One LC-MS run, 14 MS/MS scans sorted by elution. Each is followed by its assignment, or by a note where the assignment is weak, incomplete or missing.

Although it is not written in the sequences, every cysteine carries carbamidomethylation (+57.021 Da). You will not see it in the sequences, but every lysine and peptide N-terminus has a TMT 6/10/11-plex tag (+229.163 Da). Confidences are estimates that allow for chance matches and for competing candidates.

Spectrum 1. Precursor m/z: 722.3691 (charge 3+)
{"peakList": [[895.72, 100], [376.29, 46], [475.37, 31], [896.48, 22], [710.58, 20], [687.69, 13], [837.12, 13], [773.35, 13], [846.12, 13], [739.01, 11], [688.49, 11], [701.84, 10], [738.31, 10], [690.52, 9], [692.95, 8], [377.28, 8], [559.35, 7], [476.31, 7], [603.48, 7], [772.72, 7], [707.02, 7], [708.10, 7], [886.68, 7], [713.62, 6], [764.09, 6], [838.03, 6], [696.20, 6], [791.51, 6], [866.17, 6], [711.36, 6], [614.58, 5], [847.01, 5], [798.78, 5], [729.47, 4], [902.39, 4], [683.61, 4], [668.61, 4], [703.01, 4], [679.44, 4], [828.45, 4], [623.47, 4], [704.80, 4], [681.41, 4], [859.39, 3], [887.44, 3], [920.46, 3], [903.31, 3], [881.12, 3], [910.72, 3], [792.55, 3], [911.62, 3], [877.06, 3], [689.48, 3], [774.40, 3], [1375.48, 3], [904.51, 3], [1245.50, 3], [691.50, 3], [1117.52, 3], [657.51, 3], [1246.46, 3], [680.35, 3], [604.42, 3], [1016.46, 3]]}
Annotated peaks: y(1) at 376.29 | y(1) isotope at 377.28 | y(2) at 475.37 | y(2) isotope at 476.31 | b(8)(2+) at 559.35 | y(3) at 603.48 | y(3) isotope at 604.42 | b(10)(2+) or y(10)-18(2+) at 687.69 | y(4) at 690.52 | y(4) isotope at 691.50 | b(11)(2+) at 738.31 | b(5) at 773.35 | b(5) isotope at 774.40 | y(5) at 791.51 | y(5) isotope at 792.55 | b(13)-18(2+) at 837.12 | b(13)(2+) at 846.12 | b(14)(2+) at 895.72 | b(6) at 902.39 | y(6) at 920.46 | b(7) at 1016.46 | b(8) at 1117.52 | b(9) at 1245.50 | b(9) isotope at 1246.46
Candidate: GQNDEENTQETSQVK - near certain, 99%
From protein: ADP-ribose glycohydrolase MACROD2 (MACROD2, A1Z1Q3)

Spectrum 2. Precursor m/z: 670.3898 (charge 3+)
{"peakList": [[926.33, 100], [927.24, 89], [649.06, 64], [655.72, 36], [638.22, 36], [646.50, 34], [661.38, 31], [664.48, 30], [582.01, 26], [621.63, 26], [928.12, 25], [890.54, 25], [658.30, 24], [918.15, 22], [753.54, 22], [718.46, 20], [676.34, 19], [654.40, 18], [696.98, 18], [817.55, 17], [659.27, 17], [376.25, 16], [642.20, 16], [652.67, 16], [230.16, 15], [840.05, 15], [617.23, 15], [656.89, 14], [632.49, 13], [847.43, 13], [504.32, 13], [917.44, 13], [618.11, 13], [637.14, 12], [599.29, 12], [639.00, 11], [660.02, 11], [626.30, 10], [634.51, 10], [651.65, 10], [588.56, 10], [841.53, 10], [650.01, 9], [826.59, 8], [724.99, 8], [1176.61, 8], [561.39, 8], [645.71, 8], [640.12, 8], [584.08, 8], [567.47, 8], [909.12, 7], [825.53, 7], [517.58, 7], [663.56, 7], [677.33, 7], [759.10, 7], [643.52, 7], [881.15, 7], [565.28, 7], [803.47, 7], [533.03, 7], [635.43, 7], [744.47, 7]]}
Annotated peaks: y(1) at 376.25 | y(2) at 504.32 | b(5)(2+) at 517.58 | b(3) at 561.39 | b(6)(2+) at 582.01 | y(3) at 617.23 | b(7)(2+) at 646.50 | b(4)-18 or y(7)-18(2+) at 658.30 | p-18(3+) at 664.48 | b(4) at 676.34 | b(4) isotope at 677.33 | b(8)(2+) at 696.98 | y(4) at 718.46 | y(8)(2+) at 724.99 | b(9)-18(2+) at 744.47 | b(9)(2+) at 753.54 | b(10)(2+) at 817.55 | y(10)(2+) at 840.05 | y(5) at 847.43
Candidate: TTEDKEETIQK - near certain, 99%
From protein: DNA-directed RNA polymerase III subunit RPC7-like (POLR3GL, Q9BT43)

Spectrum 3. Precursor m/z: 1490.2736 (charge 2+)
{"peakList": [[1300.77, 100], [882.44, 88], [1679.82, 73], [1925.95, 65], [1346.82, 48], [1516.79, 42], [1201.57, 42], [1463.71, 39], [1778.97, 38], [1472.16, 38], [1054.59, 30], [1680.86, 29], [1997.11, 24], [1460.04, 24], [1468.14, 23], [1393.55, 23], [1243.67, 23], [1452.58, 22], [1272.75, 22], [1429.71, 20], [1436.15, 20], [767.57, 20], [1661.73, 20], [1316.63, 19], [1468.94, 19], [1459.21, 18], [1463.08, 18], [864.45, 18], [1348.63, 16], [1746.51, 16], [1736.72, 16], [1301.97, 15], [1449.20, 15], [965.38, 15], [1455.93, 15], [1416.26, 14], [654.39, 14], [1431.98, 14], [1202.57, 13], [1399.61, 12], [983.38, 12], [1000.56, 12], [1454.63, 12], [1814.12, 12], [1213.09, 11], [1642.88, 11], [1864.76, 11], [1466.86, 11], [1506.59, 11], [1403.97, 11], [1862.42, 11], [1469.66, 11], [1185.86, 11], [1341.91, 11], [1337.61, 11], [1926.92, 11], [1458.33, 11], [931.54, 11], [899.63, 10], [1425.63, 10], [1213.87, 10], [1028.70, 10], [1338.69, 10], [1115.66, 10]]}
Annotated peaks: b(4) at 654.39 | b(6)-18 at 864.45 | b(6) at 882.44 | y(9) at 899.63 | b(7)-18 at 965.38 | b(7) at 983.38 | y(10) at 1028.70 | b(8) at 1054.59 | y(11) at 1115.66 | b(9) at 1201.57 | b(9) isotope at 1202.57 | y(12) at 1243.67 | a(10) at 1272.75 | y(13) at 1300.77 | y(13) isotope at 1301.97 | b(24)(2+) at 1346.82 | y(14) at 1429.71 | b(11) at 1463.71 | y(15) at 1516.79 | b(13)-18 at 1661.73 | y(16) at 1679.82 | y(16) isotope at 1680.86 | b(14) at 1736.72 | y(17) at 1778.97 | b(15) at 1864.76 | y(18) at 1925.95 | y(18) isotope at 1926.92 | y(19) at 1997.11
Candidate: GHTEIDTAFVYSEGQSETILGGLGLR - near certain, 99%
From protein: Aldo-keto reductase family 7 member A3 (AKR7A3, O95154)

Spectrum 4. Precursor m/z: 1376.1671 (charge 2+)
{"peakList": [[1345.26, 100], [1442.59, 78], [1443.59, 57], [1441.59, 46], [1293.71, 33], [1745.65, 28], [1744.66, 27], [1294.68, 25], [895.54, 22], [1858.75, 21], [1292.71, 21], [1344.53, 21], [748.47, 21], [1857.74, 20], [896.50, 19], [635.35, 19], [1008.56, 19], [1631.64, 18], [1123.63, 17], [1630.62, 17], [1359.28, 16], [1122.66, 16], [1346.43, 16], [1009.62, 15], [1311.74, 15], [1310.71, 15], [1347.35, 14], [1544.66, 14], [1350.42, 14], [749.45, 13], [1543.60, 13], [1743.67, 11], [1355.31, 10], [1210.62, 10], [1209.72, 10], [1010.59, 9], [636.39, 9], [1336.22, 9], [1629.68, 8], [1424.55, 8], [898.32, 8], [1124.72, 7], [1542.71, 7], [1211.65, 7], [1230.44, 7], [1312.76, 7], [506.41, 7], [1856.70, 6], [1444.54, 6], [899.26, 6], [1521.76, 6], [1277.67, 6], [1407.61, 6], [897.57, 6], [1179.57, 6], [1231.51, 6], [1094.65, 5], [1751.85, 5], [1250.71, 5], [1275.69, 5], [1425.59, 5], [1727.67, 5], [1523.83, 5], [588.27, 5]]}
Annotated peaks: b(2) at 506.41 | b(3) at 635.35 | b(3) isotope at 636.39 | b(4) at 748.47 | b(5) at 895.54 | y(10) at 898.32 | b(6) at 1008.56 | a(7) at 1094.65 | b(7) at 1122.66 | y(24)(2+) at 1123.63 | b(8) at 1209.72 | y(14) at 1230.44 | y(14) isotope at 1231.51 | b(9)-18 at 1292.71 | b(9)-17 at 1293.71 | b(9)-17 isotope at 1294.68 | b(9) at 1310.71 | b(9) isotope at 1311.74 | y(16) at 1344.53 | y(17)-17 at 1424.55 | y(17)-17 isotope at 1425.59 | y(17) at 1441.59 | b(12) at 1521.76 | y(18) at 1542.71 | y(19) at 1629.68 | y(20) at 1743.67 | y(21) at 1856.70
Candidate: YIELFLNSTPGGGSGMGGSGMGGYGR - very likely, 90%
From protein: Heterogeneous nuclear ribonucleoprotein H3 (HNRNPH3, P31942)

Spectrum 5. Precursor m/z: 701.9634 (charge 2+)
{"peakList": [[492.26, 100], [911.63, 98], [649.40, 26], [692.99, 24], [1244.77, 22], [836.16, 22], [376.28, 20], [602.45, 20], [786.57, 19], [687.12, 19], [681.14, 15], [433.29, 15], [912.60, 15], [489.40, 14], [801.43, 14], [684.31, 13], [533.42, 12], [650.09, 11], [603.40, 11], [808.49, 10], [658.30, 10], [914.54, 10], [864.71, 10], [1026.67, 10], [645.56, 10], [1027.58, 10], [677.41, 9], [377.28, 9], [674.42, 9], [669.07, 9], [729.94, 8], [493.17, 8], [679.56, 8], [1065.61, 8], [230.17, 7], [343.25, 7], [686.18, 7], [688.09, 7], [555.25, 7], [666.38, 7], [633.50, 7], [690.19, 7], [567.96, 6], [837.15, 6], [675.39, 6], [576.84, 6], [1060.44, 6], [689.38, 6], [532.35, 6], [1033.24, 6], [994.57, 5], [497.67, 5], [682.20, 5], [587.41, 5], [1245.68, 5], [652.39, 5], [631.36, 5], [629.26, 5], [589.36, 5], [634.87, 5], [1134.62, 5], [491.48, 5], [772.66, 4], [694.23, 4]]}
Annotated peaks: y(1) at 376.28 | b(1) at 377.28 | y(2) at 489.40 | b(2) at 492.26 | b(2) isotope at 493.17 | b(3) at 589.36 | y(3) at 602.45 | y(3) isotope at 603.40 | a(4) at 674.42 | b(4)-18 at 684.31 | p-18(2+) at 692.99 | b(5) at 801.43 | y(6) at 911.63 | y(6) isotope at 912.60 | b(6) at 914.54 | y(7) at 1026.67
Candidate: FDPLVILK - near certain, 99%

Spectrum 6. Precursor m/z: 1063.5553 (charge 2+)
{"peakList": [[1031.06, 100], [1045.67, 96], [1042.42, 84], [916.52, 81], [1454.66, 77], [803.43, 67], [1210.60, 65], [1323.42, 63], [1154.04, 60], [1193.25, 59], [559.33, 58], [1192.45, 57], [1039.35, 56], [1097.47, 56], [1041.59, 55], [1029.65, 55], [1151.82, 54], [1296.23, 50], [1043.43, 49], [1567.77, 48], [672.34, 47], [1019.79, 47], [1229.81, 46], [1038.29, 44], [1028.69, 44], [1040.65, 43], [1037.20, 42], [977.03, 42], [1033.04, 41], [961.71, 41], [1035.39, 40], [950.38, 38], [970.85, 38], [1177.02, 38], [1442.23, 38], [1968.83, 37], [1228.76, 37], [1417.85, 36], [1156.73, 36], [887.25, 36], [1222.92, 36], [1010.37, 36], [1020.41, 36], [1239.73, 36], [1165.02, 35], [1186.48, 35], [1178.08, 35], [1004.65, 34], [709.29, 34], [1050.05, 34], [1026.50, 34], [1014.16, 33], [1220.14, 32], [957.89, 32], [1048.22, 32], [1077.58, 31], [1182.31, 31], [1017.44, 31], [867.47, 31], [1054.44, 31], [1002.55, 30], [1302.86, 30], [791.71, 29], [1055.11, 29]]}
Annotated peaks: b(3) at 559.33 | b(4) at 672.34 | y(6) at 709.29 | b(5) at 803.43 | b(6) at 916.52 | b(7) at 1029.65 | p-18(2+) at 1054.44 | y(9) at 1097.47 | y(10) at 1210.60 | b(10) at 1417.85 | y(12) at 1454.66 | y(13) at 1567.77
Candidate: SELLMIIQMETQSSMR - very likely, 90%
From protein: Importin-5 (IPO5, O00410)

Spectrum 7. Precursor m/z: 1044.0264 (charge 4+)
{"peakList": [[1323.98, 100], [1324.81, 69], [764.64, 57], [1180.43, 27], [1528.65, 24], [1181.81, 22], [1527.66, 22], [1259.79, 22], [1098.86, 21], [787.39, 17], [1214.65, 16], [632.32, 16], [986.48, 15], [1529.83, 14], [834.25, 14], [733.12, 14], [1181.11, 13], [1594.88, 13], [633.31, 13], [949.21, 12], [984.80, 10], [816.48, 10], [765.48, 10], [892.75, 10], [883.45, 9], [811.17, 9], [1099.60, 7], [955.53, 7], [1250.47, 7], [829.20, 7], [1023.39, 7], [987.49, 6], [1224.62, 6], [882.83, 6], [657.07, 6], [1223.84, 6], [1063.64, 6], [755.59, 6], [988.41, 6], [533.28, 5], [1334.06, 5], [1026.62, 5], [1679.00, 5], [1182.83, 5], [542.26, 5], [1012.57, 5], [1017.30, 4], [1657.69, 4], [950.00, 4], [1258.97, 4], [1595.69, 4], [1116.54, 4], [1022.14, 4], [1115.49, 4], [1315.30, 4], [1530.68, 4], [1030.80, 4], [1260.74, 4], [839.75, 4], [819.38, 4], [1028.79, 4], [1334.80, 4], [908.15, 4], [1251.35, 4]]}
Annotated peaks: y(4) at 533.28 | y(5) at 632.32 | y(13)(2+) at 764.64 | b(10)(2+) at 811.17 | b(3) at 816.48 | b(11)(2+) at 892.75 | y(16)(2+) at 908.15 | b(12)(2+) at 949.21 | b(13)(2+) at 984.80 | y(8) at 986.48 | y(8) isotope at 987.49 | b(15)(2+) at 1098.86 | y(9) at 1115.49 | b(16)(2+) at 1180.43 | b(17)-18(2+) at 1214.65 | b(17)(2+) at 1223.84 | b(19)(2+) at 1323.98 | a(8) at 1334.80 | y(13) at 1527.66 | y(13) isotope at 1528.65
Candidate: NKDGYVQVEEYIADLYSAEPGEEEPAWVQTER - very likely, 90%
From protein: Reticulocalbin-3 (RCN3, Q96D15)

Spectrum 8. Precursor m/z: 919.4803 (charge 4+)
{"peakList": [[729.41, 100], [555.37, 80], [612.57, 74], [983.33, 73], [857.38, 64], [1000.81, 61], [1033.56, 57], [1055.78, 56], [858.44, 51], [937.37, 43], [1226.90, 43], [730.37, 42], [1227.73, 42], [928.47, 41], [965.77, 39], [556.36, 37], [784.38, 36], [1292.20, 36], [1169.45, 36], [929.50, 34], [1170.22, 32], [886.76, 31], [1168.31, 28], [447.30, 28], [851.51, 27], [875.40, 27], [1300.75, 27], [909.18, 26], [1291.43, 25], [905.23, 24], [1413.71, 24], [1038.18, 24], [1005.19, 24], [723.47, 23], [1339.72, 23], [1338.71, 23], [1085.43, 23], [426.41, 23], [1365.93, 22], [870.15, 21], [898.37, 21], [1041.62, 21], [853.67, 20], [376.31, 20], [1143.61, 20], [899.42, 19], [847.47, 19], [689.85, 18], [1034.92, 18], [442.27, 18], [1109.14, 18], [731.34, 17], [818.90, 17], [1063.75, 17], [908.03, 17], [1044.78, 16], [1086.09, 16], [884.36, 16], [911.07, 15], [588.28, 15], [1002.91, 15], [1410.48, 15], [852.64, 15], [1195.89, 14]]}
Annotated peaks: b(6)(2+) at 426.41 | b(2) at 442.27 | b(3) at 555.37 | b(3) isotope at 556.36 | b(5) at 723.47 | y(6) at 729.41 | y(6) isotope at 730.37 | b(6) at 851.51 | b(6) isotope at 852.64 | y(7) at 857.38 | y(8) at 928.47 | y(9) at 1041.62 | y(18)(2+) at 1055.78 | y(20)(2+) at 1169.45 | y(21)(2+) at 1226.90 | y(22)(2+) at 1291.43 | b(10) at 1338.71 | b(10) isotope at 1339.72
Candidate: VLLPAQDQEDPEEFYVLSETTLAQPQSLER - very likely, 90%
From protein: UBX domain-containing protein 6 (UBXN6, Q9BZV1)

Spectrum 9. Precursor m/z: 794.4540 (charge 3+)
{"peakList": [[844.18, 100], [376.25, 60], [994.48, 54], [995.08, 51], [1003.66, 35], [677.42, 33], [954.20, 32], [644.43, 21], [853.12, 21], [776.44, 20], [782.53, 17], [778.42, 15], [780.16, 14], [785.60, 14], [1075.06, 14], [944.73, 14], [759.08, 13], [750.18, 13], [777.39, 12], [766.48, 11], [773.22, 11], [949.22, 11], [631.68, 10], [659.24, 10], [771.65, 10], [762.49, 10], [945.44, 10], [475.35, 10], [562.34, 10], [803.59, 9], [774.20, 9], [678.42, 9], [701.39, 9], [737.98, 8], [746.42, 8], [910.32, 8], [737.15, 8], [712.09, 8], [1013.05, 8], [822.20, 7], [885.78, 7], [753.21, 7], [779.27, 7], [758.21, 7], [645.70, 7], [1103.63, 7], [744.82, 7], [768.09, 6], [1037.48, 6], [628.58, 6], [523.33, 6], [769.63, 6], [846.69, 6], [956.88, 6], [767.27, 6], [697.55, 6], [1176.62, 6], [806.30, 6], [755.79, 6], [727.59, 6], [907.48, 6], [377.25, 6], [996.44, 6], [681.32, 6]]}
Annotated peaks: y(1) at 376.25 | y(1) isotope at 377.25 | y(2) at 475.35 | y(3) at 562.34 | b(4) at 644.43 | y(4) at 677.42 | y(4) isotope at 678.42 | y(5) at 776.44 | y(5) isotope at 777.39 | b(12)(2+) at 803.59 | b(13)-18(2+) at 844.18 | b(13)(2+) at 853.12 | b(15)(2+) at 954.20 | b(16)-18(2+) at 994.48 | b(16)(2+) at 1003.66
Candidate: LMAVPNLFM(ox)LETVDSVK - likely, 70%; alternatively LM(ox)AVPNLFMLETVDSVK - long shot, 20%
Positional isomers that this scan does not fully resolve.
From protein: Pyridoxal phosphate homeostasis protein (PLPBP, O94903)

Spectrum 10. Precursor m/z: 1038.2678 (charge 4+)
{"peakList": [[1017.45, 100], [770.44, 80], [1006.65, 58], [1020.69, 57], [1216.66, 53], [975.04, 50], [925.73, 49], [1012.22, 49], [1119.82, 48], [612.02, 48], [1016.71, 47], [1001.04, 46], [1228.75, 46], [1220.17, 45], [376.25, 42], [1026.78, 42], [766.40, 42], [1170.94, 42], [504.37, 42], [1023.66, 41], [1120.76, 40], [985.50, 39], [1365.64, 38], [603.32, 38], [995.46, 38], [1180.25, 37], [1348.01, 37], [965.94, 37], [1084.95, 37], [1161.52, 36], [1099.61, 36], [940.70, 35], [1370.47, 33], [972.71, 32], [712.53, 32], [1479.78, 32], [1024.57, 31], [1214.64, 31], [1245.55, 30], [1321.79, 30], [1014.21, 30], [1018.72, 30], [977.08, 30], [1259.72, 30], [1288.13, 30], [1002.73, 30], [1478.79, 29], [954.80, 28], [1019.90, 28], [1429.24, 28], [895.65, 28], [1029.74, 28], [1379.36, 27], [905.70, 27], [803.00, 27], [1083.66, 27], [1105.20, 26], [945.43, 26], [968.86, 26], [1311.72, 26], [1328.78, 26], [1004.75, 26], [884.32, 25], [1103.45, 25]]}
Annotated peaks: y(1) at 376.25 | y(2) at 504.37 | y(3) at 603.32 | y(4) at 766.40 | b(5) at 770.44 | y(15)(2+) at 977.08 | b(7) at 995.46 | b(18)(2+) at 1099.61 | y(18)(2+) at 1119.82 | b(10) at 1321.79
Candidate: LLNLSPQNLVDCVSENDGCGGGYMTNAFQYVQK - very likely, 90%
From protein: Cathepsin K (CTSK, P43235)

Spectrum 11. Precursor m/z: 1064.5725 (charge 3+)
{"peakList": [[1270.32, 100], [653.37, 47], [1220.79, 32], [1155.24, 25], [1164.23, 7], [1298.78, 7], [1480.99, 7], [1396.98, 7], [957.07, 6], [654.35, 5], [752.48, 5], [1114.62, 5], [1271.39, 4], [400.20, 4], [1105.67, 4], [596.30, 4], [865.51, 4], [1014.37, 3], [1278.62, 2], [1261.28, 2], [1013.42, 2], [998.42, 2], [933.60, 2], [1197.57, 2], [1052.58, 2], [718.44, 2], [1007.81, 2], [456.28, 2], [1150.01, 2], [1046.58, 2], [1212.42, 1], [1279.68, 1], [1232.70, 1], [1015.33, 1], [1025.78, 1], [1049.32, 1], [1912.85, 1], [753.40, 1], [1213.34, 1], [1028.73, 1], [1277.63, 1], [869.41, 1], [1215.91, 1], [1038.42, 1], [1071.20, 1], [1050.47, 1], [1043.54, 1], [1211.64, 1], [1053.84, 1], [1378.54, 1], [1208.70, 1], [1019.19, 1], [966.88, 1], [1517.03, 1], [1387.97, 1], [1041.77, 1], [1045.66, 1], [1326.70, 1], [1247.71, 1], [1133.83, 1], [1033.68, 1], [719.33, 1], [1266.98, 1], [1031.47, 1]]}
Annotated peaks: y(4) at 400.20 | y(6) at 596.30 | y(7) at 653.37 | y(7) isotope at 654.35 | y(8) at 752.48 | y(8) isotope at 753.40 | y(9) at 865.51 | b(15)(2+) at 957.07 | b(18)-18(2+) at 1105.67 | b(18)(2+) at 1114.62 | b(19)-18(2+) at 1155.24 | b(19)(2+) at 1164.23 | b(20)(2+) at 1220.79 | b(21)-18(2+) at 1261.28 | b(21)(2+) at 1270.32 | b(10) at 1278.62 | b(22)(2+) at 1298.78 | b(24)(2+) at 1396.98 | b(26)(2+) at 1480.99
Candidate: IIYVGSAESEEYDQVLDSVLVGPVPAGR - very likely, 90%
From protein: Histone chaperone ASF1A (ASF1A, Q9Y294)

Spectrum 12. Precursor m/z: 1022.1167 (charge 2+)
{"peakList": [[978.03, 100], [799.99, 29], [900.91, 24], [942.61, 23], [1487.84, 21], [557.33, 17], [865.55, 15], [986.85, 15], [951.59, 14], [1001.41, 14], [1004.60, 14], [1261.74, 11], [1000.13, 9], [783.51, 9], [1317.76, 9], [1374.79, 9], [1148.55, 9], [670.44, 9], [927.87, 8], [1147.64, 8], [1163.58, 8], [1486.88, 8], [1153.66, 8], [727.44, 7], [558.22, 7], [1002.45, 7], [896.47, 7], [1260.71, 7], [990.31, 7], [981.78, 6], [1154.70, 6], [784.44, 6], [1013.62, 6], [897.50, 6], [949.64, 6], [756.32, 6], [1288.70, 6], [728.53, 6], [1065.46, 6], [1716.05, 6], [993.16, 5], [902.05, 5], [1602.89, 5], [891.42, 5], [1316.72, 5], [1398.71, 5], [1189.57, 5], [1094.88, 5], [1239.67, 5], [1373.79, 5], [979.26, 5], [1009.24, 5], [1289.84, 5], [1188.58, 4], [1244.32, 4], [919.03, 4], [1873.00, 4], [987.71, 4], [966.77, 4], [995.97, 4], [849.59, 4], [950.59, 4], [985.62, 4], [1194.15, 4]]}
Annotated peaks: b(3) at 557.33 | b(3) isotope at 558.22 | b(4) at 670.44 | y(7) at 727.44 | b(5) at 783.51 | b(6) at 896.47 | y(10) at 1147.64 | b(8) at 1153.66 | b(8) isotope at 1154.70 | y(11) at 1260.71 | b(9) at 1316.72 | y(12) at 1373.79 | y(13) at 1486.88
Candidate: VLDILLEQYPALITGR - very likely, 90%
From protein: Testis-expressed protein 10 (TEX10, Q9NXF1)

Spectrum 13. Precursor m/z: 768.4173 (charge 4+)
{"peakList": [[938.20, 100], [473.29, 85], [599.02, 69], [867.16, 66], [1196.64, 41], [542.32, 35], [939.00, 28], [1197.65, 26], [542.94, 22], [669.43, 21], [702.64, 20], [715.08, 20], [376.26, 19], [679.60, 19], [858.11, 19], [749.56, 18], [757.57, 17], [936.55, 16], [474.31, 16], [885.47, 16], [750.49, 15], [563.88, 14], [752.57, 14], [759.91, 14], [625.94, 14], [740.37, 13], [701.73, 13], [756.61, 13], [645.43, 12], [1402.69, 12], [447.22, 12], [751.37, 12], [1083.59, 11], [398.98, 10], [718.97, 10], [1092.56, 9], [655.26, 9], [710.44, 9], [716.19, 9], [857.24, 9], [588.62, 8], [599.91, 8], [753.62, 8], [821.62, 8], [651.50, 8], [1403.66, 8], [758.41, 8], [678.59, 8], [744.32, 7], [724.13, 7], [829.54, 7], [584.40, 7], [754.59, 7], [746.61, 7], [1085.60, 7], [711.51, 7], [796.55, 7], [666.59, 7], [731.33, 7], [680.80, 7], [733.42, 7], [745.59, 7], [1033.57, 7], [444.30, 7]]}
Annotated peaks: y(1) at 376.26 | y(5)(2+) at 398.98 | a(2) at 447.22 | y(2) at 473.29 | y(2) isotope at 474.31 | b(7)(2+) at 542.32 | b(8)(2+) at 599.02 | y(10)(2+) at 679.60 | y(11)(2+) at 715.08 | b(4)-18 at 733.42 | b(11)(2+) at 757.57 | y(5) at 796.55 | b(6) at 936.55 | y(15)(2+) at 938.20 | b(7) at 1083.59 | b(8) at 1196.64 | b(8) isotope at 1197.65
Candidate: MNYIGQFLPGYEAPAFMDPLLPK - very likely, 90%
From protein: 4-hydroxyphenylpyruvate dioxygenase (HPD, P32754)

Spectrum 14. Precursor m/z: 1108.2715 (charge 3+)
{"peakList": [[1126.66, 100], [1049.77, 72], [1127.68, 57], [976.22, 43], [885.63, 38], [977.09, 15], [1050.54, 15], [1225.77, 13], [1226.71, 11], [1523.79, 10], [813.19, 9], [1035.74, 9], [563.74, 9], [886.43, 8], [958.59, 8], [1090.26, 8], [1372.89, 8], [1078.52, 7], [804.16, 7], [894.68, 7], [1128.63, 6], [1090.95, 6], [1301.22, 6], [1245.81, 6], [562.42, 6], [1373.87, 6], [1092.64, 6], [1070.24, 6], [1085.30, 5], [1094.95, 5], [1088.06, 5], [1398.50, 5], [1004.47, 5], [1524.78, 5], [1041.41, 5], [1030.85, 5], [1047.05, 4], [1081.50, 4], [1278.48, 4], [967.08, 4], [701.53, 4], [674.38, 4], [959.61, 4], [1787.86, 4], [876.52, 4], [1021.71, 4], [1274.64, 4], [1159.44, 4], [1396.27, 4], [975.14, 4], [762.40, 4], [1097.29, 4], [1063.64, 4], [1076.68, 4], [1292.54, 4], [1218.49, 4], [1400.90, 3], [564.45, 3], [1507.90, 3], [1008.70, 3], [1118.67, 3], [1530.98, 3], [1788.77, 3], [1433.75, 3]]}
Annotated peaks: y(3) at 562.42 | y(8)(2+) at 563.74 | b(5) at 701.53 | b(12)(2+) at 762.40 | b(13)(2+) at 813.19 | b(14)-18(2+) at 885.63 | y(6) at 958.59 | y(6) isotope at 959.61 | b(15)-18(2+) at 967.08 | b(15)(2+) at 976.22 | b(8) at 1004.47 | b(16)(2+) at 1049.77 | y(8) at 1126.66 | y(8) isotope at 1127.68 | y(9) at 1225.77 | y(9) isotope at 1226.71 | b(10) at 1245.81 | y(10) at 1372.89 | y(10) isotope at 1373.87 | b(12) at 1523.79 | b(12) isotope at 1524.78 | b(14) at 1787.86 | b(14) isotope at 1788.77
Candidate: IVTSASTDLQDYTYYFVPAPWLSVK - very likely, 90%
From protein: AP-2 complex subunit alpha-2 (AP2A2, O94973)

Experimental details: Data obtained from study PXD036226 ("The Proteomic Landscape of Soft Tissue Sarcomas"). This one is from Homo sapiens. Experimental condition: material: formalin-fixed paraffin-embedded tumour tissue; clinical group: soft tissue sarcoma; mixed: 10 sarcoma patient samples plus pooled reference; fraction: high-pH fraction 04. Proteolytic enzyme: trypsin. MS/MS on Orbitrap Fusion Lumos, fragmentation by CID. Fragment m/z values are accurate only to about 0.5.